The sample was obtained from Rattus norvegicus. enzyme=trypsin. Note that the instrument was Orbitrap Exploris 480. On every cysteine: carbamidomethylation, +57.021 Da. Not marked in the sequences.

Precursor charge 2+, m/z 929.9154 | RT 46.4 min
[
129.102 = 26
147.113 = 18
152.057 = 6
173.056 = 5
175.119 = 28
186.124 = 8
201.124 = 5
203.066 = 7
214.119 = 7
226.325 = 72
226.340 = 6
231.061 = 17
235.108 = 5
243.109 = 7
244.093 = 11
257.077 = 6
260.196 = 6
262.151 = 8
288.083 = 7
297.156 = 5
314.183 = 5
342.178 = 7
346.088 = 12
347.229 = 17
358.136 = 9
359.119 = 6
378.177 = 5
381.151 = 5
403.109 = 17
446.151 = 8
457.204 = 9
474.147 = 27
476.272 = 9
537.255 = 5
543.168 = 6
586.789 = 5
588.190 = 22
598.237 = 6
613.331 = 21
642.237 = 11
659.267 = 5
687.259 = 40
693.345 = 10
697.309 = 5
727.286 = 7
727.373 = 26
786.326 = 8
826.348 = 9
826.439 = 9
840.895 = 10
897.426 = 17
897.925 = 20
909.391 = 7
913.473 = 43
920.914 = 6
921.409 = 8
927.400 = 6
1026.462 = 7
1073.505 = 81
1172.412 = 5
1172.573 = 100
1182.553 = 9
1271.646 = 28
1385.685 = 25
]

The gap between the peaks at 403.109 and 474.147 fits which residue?
Observed 71.038, residue mass 71.037, matched to alanine (A).

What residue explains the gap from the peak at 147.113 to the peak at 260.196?
The residue mass of leucine or isoleucine (L/I) is 113.084, which matches the gap of 113.083.

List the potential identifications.
DDDGANVVCSVNHESLK
P(correct): 99%

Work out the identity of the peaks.
147.113: y1, 260.196: y2, 347.229: y3, 476.272: y4, 613.331: y5, 727.373: y6, 826.439: y7, 913.473: y8, 1073.505: y9, 537.255: y9++, 1172.573: y10, 586.789: y10++, 1271.646: y11, 1385.685: y12, 693.345: y12++, 231.061: b2, 346.088: b3, 403.109: b4, 474.147: b5, 588.190: b6, 687.259: b7, 786.326: b8, 129.102: y1-H2O, 203.066: a2, 446.151: a5, 659.267: a7, 920.914: prec-H2O++, 921.409: prec-NH3++, 173.056: int DG, 186.124: int NV-CO, 201.124: int SL, 214.119: int NV, 243.109: int GAN, 244.093: int DGA, 288.083: int DDG, 342.178: int GANV, 358.136: int DGAN, 359.119: int DDGA, 381.151: int NHE

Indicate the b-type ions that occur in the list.
b2, b3, b4, b5, b6, b7 and b8.